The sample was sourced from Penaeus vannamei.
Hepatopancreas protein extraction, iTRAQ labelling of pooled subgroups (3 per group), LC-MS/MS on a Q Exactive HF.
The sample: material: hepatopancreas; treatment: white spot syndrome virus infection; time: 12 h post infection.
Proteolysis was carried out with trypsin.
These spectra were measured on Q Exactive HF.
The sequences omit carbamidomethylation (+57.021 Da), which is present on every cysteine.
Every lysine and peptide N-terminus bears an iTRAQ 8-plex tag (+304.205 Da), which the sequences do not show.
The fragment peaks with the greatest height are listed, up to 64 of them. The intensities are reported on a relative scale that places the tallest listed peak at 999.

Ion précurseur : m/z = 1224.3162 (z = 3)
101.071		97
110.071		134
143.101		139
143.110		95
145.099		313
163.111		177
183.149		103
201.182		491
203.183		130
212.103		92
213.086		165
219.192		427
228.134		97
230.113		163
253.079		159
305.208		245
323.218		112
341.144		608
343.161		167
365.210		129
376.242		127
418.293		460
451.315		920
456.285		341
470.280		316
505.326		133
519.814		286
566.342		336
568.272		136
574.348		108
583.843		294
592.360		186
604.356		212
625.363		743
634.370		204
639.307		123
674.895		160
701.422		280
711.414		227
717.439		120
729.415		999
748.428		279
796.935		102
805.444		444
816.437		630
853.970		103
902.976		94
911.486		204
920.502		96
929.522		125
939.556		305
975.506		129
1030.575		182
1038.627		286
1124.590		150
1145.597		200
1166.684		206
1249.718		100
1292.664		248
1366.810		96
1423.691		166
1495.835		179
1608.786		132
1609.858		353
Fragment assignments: {"y1": 451.32, "y2": 566.34, "y4": 816.44, "y5": 929.52, "y6": 1030.58, "y7": 1145.60, "y8": 1292.66, "y9": 1423.69, "y11": 1608.79, "b1": 418.29, "b2": 505.33, "b3": 592.36, "b4": 729.42, "b4(2+)": 365.21, "b6": 939.56, "b6(2+)": 470.28, "b7": 1038.63, "b7(2+)": 519.81, "b8": 1166.68, "b8(2+)": 583.84, "b9(2+)": 634.37, "b10": 1366.81, "b11": 1495.84, "b11(2+)": 748.43, "b12": 1609.86, "b12(2+)": 805.44, "b13(2+)": 853.97, "b14(2+)": 911.49, "b15(2+)": 975.51, "b18(2+)": 1124.59, "b3-18": 574.35, "b4-18": 711.41, "b9-18": 1249.72, "b9-18(2+)": 625.36, "b10-18(2+)": 674.90, "b12-17(2+)": 796.94, "b14-17(2+)": 902.98, "a4": 701.42, "int(NP)": 212.10, "int(PD)": 213.09, "int(VQ)": 228.13, "int(QT)": 230.11, "int(ENP)": 341.14, "int(VEN)": 343.16, "int(PDQIN)": 568.27, "int(PDQINA)": 639.31, "Q immonium": 101.07, "H immonium": 110.07}
Interpretation: LSSHPIVQTVENPDQINAMFDTISYDK
ID confidence: highly likely, 90%
Alternatives: none in contention
PTMs: only the fixed ones
Formula: C148[13C]14H256N40[15N]2O52S
Matched intensity: 79%
Bonds covered: 23 of 26